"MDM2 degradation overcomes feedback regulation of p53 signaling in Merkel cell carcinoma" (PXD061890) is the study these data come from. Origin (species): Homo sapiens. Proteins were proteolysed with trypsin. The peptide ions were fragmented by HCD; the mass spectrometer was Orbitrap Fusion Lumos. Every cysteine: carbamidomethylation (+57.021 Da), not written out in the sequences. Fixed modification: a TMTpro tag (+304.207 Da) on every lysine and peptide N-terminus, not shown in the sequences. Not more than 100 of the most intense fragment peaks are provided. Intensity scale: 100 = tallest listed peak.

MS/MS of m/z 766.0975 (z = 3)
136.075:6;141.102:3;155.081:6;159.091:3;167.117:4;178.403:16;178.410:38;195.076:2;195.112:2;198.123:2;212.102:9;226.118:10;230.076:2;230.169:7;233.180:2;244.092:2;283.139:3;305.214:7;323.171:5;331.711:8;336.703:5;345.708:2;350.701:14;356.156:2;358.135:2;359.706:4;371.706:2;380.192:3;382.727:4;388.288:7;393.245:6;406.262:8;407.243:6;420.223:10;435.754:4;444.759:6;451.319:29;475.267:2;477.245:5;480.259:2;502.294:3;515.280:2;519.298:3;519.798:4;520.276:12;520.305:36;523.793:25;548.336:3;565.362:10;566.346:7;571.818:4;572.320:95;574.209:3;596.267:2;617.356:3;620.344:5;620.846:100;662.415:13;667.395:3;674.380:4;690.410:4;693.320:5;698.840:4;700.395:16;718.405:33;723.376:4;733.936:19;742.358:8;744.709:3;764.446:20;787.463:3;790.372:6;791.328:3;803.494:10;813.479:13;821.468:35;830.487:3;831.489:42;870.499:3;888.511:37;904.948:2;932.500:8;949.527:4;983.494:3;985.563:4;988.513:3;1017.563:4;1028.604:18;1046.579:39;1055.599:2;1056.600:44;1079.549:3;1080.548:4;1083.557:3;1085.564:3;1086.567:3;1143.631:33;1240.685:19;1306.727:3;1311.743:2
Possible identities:
1. TNPTIGPAPPPQGPTDK (confident)
Chemical formula: C90[13C]14H168N22[15N]4O31; Matched intensity: 72%; Bond coverage: 16 of 16; Observed mass: 2295.271 Da; Order taken from the database: none
Peak identities: 451.32 y1 +K, 566.35 y2 +D, 667.40 y3 +T, 764.45 y4 +P, 382.73 y4²⁺, 821.47 y5 +G, 949.53 y6 +Q, 475.27 y6²⁺, 1046.58 y7 +P, 523.79 y7²⁺, 1143.63 y8 +P, 572.32 y8²⁺, 1240.69 y9 +P, 620.85 y9²⁺, 406.26 b1 +T, 520.31 b2 +N, 617.36 b3 +P, 718.41 b4 +T, 831.49 b5 +I, 888.51 b6 +G, 985.56 b7 +P, 1056.60 b8 +A, 548.34 y2-H2O, 932.50 y6-NH3, 515.28 y7-NH3²⁺, 502.29 b2-H2O, 700.40 b4-H2O, 813.48 b5-H2O, 870.50 b6-H2O, 690.41 a4, 803.49 a5, 1028.60 a8, 155.08 int GP, 167.12 int PP-CO, 195.11 int PP, 198.12 int PQ-CO, 212.10 int NP, 226.12 int PQ, 283.14 int PQG, 323.17 int PPQ, 380.19 int PPQG, 420.22 int PPPQ, 477.25 int PPPQG, 596.27 int PQGPTD, 305.21 intact tag